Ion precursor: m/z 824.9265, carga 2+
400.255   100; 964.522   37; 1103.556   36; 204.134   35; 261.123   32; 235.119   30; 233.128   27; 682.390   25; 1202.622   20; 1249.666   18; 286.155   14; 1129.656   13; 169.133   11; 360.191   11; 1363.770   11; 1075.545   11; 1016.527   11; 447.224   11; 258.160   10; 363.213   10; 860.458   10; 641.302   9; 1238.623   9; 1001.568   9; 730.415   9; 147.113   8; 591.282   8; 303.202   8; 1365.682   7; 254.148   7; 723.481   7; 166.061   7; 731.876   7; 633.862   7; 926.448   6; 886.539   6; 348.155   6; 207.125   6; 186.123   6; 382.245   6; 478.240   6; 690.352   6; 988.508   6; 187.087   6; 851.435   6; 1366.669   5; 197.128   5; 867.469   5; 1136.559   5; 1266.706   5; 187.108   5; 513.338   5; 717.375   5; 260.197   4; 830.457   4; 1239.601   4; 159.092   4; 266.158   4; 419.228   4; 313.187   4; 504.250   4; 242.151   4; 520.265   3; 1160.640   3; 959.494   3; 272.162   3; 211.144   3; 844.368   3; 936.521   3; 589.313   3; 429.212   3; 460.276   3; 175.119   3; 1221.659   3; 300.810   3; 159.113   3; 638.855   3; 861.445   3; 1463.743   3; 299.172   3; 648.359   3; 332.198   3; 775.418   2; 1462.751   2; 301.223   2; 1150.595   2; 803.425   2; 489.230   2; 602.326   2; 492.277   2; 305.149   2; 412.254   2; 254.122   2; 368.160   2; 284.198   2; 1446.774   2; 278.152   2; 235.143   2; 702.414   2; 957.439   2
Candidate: VSPYVSGEIQEAEIK
Certainty: 0.99
Alternative assignments: none found
Modified residues: none; Calculated mass: 1647.8356 Da; Protein: Interferon-induced protein 35 (Ifi35, F7FJL7); Residues: 211-225; Observed mass: 1647.838 Da
Matched peaks:
ion	m/z
y10	1103.56
y11	1202.62
y9	1016.53
b4	447.22
y1	147.11
y12	1365.68
y13^2+	731.88
b7	690.35
b2	187.11
y6	717.38
y2	260.20
y7	830.46
a4	419.23
y8	959.49
y5	589.31
b4-H2O	429.21
y4	460.28
a2	159.11
y13 M+1	1463.74
y13	1462.75
Apparently also in the isolation window: VWPHKDYPLIPVGK (2+), giving y2 204.13, b2 286.16, y3 303.20, y4 400.26, y5 513.34, b4 520.27, b5 648.36, y8 886.54, b7 926.45, y9 1001.57, y10 1129.66, b10 1249.67, y12 1363.77

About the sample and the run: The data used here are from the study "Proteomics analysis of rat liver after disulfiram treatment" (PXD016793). Organism of origin: Rattus norvegicus. Sample details: strain: Sprague-Dawley; material: liver; treatment: none (standard diet alone); dose: 0 mg/kg body weight; medium: standard diet; time: 12 weeks. The peptides result from digestion with trypsin. Peptides were fragmented with HCD and the spectra were recorded on Q Exactive.